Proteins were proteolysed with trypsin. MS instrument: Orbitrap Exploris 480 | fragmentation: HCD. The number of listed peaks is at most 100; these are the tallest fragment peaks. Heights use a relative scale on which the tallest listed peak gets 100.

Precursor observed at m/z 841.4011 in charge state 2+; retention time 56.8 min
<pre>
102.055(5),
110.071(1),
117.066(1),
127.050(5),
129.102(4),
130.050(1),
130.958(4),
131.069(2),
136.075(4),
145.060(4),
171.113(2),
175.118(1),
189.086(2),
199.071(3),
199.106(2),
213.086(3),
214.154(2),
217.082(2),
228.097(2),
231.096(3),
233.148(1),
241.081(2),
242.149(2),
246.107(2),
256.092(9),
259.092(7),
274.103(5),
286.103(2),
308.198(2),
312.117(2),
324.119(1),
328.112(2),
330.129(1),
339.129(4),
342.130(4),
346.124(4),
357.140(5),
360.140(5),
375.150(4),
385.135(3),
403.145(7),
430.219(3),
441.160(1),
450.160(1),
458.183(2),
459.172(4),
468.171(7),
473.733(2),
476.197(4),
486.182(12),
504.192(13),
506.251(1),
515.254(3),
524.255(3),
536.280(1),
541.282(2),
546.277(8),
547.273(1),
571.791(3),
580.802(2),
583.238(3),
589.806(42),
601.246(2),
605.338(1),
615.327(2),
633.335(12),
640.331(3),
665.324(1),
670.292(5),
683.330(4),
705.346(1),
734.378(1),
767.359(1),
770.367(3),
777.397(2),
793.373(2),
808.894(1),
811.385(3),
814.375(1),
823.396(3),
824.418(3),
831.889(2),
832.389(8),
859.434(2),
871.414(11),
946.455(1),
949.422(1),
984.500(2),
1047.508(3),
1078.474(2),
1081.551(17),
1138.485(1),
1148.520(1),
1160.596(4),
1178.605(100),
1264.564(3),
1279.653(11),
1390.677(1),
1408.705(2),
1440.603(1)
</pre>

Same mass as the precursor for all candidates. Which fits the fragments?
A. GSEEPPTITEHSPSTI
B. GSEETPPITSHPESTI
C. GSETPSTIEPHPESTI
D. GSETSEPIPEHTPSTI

GSEETPPITSHPESTI, option B. b and y ions matched: 11 for A, 19 for B, 7 for C and 5 for D.

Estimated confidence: secure, 99%
What each peak is:
- 233.148: y2
- 546.277: y5
- 683.330: y6
- 770.367: y7
- 871.414: y8
- 984.500: y9
- 1081.551: y10
- 541.282: y10(2+)
- 1178.605: y11
- 589.806: y11(2+)
- 1279.653: y12
- 640.331: y12(2+)
- 1408.705: y13
- 145.060: b2
- 274.103: b3
- 403.145: b4
- 504.192: b5
- 601.246: b6
- 811.385: b8
- 665.324: y6-18
- 1160.596: y11-18
- 580.802: y11-18(2+)
- 1390.677: y13-18
- 127.050: b2-18
- 256.092: b3-18
- 385.135: b4-18
- 486.182: b5-18
- 583.238: b6-18
- 793.373: b8-18
- 117.066: a2
- 246.107: a3
- 375.150: a4
- 476.197: a5
- 832.389: precursor-18(2+)
- 171.113: int(TP-28)
- 189.086: int(TS)
- 199.071: int(SE-18)
- 199.106: int(TP)
- 213.086: int(ET-18)
- 217.082: int(SE)
- 231.096: int(ET)
- 241.081: int(EE-18)
- 259.092: int(EE)
- 308.198: int(PPI)
- 328.112: int(SEE-18)
- 342.130: int(EET-18)
- 346.124: int(SEE)
- 360.140: int(EET)
- 536.280: int(PITSH)
- 633.335: int(PPITSH)
- 102.055: imm(E)
- 110.071: imm(H)